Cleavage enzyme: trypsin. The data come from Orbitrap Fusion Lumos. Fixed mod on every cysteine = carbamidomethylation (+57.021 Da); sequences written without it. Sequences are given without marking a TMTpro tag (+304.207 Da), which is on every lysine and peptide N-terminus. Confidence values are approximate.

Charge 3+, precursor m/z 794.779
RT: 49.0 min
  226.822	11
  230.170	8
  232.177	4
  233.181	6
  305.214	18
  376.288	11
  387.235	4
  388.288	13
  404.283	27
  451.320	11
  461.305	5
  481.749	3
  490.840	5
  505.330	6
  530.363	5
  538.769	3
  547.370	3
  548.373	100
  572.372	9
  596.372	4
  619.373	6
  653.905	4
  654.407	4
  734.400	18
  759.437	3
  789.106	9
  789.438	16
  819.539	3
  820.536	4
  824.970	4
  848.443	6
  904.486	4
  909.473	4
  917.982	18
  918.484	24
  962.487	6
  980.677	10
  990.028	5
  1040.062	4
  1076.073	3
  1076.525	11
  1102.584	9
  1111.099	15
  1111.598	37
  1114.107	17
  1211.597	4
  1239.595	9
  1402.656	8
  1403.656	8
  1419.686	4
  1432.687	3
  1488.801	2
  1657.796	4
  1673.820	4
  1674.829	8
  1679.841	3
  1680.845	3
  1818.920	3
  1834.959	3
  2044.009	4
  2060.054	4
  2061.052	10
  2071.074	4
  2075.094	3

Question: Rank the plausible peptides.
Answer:
- VTNDNNNYYKPK (99%)

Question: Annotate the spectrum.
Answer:
ion	m/z
y2	548.373
b1	404.283
b10(2+) M+1	918.484
b4	734.400
b10(2+)	917.982
tag ion	305.214
precursor-NH3(3+) M+1	789.438
y1	451.320
a1	376.288
b7	1076.525
y3	980.677
b8	1239.595
y4(2+)	572.372
precursor-NH3(3+)	789.106
b9 M+1	1403.656
b9	1402.656
b2	505.330
b6	962.487
b5	848.443
b3	619.373
y11(2+)	990.028
y3(2+)	490.840
y2-H2O	530.363
y8(2+)	824.970
b10-NH3(2+)	909.473
y5(2+) M+1	654.407
y5(2+)	653.905
int(YK)	596.372
a8	1211.597
b10	1834.959
y7-NH3(2+)	759.437

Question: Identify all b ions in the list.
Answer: b1, b2, b3, b4, b5, b6, b7, b8, b9 and b10.

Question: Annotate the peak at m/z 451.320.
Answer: m/z: 451.320 | Ion: y1 | Description: the last residue (K), charge 1+

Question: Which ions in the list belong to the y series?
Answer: y1, y2, y3, y4, y5, y8 and y11.

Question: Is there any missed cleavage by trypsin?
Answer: There are none.